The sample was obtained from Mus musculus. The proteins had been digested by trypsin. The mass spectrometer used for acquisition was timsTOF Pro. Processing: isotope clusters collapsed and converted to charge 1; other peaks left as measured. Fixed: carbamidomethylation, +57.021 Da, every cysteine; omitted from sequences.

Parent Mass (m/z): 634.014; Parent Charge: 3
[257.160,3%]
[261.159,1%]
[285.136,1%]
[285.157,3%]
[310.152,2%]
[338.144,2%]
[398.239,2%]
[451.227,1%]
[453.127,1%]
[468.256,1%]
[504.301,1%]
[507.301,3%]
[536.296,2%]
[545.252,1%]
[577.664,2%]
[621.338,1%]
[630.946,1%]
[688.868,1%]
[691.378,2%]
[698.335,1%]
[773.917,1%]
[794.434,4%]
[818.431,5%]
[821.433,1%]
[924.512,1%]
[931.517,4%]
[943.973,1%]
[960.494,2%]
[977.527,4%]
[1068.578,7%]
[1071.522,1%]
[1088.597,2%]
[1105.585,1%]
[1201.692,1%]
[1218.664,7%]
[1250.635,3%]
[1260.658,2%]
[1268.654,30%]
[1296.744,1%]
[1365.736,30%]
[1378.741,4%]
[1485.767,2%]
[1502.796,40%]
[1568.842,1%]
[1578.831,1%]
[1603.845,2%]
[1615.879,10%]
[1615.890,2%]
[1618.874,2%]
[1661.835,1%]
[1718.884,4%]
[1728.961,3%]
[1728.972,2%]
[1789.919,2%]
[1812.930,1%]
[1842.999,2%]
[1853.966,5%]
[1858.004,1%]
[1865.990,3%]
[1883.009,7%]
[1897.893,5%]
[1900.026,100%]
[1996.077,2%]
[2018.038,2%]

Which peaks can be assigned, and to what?
  977.527 y8
  1105.585 y9
  1218.664 y10
  1365.736 y11
  1502.796 y12
  1615.879 y13
  1728.961 y14
  1842.999 y15
  285.157 b3
  398.239 b4
  960.494 y8-NH3
  1485.767 y12-NH3
  257.160 a3
  1900.026 prec

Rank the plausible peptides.
GNLLHFLQPSHVERPR, very strong

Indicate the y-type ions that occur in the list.
y8, y9, y10, y11, y12, y13, y14 and y15.